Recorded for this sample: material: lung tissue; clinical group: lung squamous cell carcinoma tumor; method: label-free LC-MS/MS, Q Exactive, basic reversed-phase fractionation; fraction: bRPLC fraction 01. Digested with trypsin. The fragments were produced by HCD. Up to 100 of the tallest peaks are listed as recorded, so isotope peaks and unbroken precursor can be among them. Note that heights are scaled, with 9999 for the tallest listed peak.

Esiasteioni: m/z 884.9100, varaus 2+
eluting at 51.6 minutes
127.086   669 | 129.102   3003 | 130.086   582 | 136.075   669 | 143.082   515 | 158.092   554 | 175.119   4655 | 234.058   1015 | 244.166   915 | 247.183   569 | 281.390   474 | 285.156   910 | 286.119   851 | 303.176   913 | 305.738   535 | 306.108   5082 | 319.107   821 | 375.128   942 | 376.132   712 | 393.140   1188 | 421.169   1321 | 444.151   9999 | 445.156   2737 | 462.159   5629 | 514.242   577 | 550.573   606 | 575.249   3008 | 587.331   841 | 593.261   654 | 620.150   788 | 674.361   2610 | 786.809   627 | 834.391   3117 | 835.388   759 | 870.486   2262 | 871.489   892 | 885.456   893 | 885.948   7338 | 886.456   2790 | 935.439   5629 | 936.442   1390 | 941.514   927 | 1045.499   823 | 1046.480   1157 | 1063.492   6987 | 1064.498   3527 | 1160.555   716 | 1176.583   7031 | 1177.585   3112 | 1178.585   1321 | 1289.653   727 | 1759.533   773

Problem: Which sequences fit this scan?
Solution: [+43.0058]-DFSSIIQTC[+57.0215]SGNIQR (confidence 90%)

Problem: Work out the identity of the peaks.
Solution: 1176.583 [y10], 1063.492 [y9], 462.159 [b4-H2O], 935.439 [b8], 306.108 [b2], 175.119 [y1], 1064.498 [y9+i], 834.391 [b7], 1177.585 [y10+i], 575.249 [b5-H2O], 674.361 [y6], 936.442 [b8+i], 1178.585 [y10+2i], 393.140 [b3], 1046.480 [y9-NH3], 375.128 [b3-H2O], 303.176 [y2], 285.156 [internal-GNI], 587.331 [y5], 1045.499 [y9-H2O], 835.388 [b7+i], 1289.653 [y11], 593.261 [b5], 158.092 [y1-NH3]

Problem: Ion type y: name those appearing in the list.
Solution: y1, y2, y5, y6, y9, y10 and y11.

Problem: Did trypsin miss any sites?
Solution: No, none.